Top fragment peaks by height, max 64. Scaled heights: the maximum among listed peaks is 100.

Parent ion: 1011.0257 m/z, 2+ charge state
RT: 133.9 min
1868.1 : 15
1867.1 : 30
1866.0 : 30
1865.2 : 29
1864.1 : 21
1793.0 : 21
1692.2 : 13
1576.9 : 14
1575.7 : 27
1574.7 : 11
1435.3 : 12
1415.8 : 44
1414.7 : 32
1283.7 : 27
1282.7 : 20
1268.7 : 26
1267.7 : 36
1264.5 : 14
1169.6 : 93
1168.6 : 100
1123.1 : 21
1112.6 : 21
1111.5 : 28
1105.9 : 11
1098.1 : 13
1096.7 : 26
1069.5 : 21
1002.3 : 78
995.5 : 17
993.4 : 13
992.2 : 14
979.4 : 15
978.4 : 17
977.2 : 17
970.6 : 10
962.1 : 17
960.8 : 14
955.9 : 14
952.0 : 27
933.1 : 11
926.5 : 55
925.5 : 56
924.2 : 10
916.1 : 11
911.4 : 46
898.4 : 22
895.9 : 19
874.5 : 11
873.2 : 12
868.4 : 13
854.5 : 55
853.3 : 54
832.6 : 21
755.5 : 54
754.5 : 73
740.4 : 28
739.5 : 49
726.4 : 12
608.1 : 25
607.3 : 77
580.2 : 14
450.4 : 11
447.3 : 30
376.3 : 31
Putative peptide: [TMT6plex]-TFEFVGWGEYEAK[TMT6plex], probability 0.99
Mods: a TMT 6/10/11-plex tag on the N-terminus and a TMT 6/10/11-plex tag on K13
Error: +1.0 ppm
Share of listed intensity explained: 51%
Bond coverage: 9 of 12
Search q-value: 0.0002
Precursor neutral mass: 2020.037 Da
Order not shown by the fragments: T1-E3, Y10-E11
Peak identities:
* 376.3 = y1
* 447.3 = y2
* 450.4 = a2
* 607.3 = b3
* 608.1 = b3 13C
* 726.4 = a4
* 739.5 = y4
* 740.4 = y4 13C
* 754.5 = b4
* 853.3 = b5
* 868.4 = y5
* 925.5 = y6
* 1002.3 = prec-H2O++
* 1096.7 = b7
* 1111.5 = y7
* 1112.6 = y7 13C
* 1168.6 = y8
* 1169.6 = y8 13C
* 1267.7 = y9
* 1268.7 = y9 13C
* 1282.7 = b9
* 1414.7 = y10
* 1574.7 = b11

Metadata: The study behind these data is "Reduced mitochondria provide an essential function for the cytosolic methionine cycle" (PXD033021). Source species: Paratrimastix pyriformis. Experimental condition: material: cells; tmt channels: differential centrifugation subcellular fractions (LOPIT). Proteins were cut into peptides with trypsin. MS/MS on Orbitrap Fusion, fragmentation by CID. Fragment masses are of low resolution, good to about 0.5 m/z.